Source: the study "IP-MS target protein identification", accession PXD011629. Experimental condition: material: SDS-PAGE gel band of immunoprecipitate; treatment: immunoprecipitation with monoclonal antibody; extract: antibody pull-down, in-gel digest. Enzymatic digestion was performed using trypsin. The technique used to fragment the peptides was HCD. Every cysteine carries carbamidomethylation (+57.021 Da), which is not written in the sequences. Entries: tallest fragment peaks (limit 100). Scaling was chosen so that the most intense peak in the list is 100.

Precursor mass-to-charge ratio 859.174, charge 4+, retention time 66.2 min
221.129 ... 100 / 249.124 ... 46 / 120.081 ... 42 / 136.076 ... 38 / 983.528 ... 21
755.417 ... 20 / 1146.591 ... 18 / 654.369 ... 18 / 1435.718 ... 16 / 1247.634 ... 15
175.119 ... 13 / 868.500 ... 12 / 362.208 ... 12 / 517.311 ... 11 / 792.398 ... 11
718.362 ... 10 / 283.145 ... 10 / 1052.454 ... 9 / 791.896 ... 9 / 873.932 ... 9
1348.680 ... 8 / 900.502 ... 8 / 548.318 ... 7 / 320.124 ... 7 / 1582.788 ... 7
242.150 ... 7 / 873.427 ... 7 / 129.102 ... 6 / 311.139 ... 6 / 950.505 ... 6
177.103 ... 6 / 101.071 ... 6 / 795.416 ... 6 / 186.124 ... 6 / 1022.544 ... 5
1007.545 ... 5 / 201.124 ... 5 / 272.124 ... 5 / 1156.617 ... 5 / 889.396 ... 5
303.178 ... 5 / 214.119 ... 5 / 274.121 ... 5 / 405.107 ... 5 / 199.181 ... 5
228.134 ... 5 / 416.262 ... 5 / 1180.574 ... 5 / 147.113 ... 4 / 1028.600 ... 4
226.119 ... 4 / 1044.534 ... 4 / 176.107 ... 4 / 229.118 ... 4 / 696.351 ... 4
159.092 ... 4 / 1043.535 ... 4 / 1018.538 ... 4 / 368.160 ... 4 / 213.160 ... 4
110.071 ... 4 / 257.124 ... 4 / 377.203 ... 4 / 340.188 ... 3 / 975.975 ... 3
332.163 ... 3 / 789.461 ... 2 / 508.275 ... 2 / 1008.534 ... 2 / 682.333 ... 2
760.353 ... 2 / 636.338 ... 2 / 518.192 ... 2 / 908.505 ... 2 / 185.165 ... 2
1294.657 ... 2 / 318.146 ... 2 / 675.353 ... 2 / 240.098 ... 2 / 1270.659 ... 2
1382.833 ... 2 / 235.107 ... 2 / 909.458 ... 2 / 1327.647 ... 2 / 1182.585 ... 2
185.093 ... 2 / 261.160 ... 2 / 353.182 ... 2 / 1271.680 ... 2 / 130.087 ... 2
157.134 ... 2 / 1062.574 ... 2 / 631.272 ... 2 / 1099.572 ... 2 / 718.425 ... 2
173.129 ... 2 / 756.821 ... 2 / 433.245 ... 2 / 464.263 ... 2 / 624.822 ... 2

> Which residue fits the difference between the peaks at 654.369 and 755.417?
They sit 101.048 apart, and that matches threonine (T) (residue mass 101.048).

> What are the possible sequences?
TFLAM[Oxidation]LNHVLNVDGFYFSTTYDLTHTLQR (0.99)

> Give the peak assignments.
mz,ion
221.129,a2
249.124,b2
120.081,F immonium
136.076,Y immonium
983.528,y8
755.417,y6
1146.591,y9
654.369,y5
1435.718,y12
1247.634,y10
175.119,y1
868.500,y7
362.208,b3
517.311,y4
792.398,y13++ isotope
718.362,y12++
283.145,FY-CO internal
791.896,y13++
873.932,y14++ isotope
1348.680,y11
320.124,DGF internal
1582.788,y13
242.150,LQ internal
873.427,y14++
311.139,FY internal
101.071,Q immonium
186.124,NV-CO internal
201.124,DL-CO internal
272.124,VDG internal
1156.617,b10
303.178,y2
214.119,NV internal
228.134,LN internal
416.262,y3
1044.534,b9 isotope
229.118,DL internal
1043.535,b9
368.160,GFY internal
213.160,VL internal
110.071,H immonium
332.163,LAM[Oxidation] internal
185.165,VL-CO internal
675.353,b6-H2O
1270.659,b11
235.107,FS internal
261.160,FL internal
433.245,b4
464.263,LNHV internal

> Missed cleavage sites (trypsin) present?
The peptide contains none.

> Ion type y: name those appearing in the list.
y1, y2, y3, y4, y5, y6, y7, y8, y9, y10, y11, y12, y13 and y14.

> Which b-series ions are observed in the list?
b2, b3, b4, b9, b10 and b11.

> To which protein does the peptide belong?
Phosphatidylinositol-3-phosphatase SAC1 (SACM1L, Q9NTJ5, Homo sapiens), residues 117 to 145.